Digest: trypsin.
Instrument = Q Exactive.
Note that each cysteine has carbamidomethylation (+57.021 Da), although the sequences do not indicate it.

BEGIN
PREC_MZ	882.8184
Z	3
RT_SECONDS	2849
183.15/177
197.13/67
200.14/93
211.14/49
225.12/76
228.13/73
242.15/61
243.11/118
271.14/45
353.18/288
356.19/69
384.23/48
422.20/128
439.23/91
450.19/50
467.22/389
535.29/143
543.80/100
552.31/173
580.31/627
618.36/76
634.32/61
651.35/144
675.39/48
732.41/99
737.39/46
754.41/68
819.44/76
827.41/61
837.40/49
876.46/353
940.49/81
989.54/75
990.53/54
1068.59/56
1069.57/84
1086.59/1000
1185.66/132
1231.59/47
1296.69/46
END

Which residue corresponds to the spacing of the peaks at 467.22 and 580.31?
With a residue mass of 113.08, leucine or isoleucine (L/I) matches the gap of 113.09.

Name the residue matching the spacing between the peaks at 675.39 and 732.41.
Between the peaks lies a gap of 57.02, matching glycine (G), for which the residue mass is 57.02.

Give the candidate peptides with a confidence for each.
1) [-17.0265]-QLQNIAGELGVNLQVPIGSGGPFNIK (confidence 0.90)

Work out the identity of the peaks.
* 183.15 = int PI-CO
* 197.13 = a2
* 200.14 = int NI-CO
* 211.14 = int PI
* 225.12 = b2
* 228.13 = int NI
* 242.15 = int LQ
* 243.11 = int QN
* 271.14 = int GVN
* 353.18 = b3
* 356.19 = int LQN
* 384.23 = int LGVN
* 439.23 = a4
* 450.19 = b4-NH3
* 467.22 = b4
* 535.29 = y11-NH3++
* 543.80 = y11++
* 552.31 = a5
* 580.31 = b5
* 618.36 = y5
* 634.32 = b6-NH3
* 651.35 = b6
* 675.39 = y6
* 732.41 = y7
* 819.44 = y8
* 837.40 = b8
* 876.46 = y9
* 989.54 = y10
* 1068.59 = y11-H2O
* 1069.57 = y11-NH3
* 1086.59 = y11
* 1185.66 = y12
* 1296.69 = y13-NH3

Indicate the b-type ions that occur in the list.
b2, b3, b4, b5, b6 and b8.